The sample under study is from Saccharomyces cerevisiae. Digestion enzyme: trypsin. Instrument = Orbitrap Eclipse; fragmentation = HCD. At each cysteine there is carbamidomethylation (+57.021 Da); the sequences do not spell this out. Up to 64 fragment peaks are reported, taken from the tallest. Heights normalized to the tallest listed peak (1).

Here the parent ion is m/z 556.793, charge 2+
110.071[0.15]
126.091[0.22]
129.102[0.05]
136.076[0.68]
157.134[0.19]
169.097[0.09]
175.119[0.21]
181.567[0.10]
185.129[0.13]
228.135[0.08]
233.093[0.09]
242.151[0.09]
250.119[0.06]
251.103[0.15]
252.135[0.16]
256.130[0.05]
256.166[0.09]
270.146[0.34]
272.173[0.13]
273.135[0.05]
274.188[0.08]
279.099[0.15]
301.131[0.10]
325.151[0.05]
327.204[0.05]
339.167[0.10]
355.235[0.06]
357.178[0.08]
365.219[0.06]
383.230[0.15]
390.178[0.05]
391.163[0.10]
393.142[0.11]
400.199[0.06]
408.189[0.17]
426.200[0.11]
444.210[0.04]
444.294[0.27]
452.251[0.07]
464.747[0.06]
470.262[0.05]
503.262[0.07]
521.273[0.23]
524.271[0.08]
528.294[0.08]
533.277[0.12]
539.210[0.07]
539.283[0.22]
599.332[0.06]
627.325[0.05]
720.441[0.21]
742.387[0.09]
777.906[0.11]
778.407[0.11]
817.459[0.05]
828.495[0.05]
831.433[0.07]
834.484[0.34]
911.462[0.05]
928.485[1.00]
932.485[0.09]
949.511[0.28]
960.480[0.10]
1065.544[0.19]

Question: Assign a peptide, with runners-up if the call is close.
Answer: YDNYLK[Acetyl]VR, 0.99

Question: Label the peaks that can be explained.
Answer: imm(K(ac)-NH3) = 126.09; imm(Y) = 136.08; y(1) = 175.12; a(2) = 251.10; y(2) = 274.19; b(2) = 279.10; b(3) = 393.14; y(3) = 444.29; y(5) = 720.44; y(6)-NH3 = 817.46; y(6) = 834.48; y(7)-NH3 = 932.49; y(7) = 949.51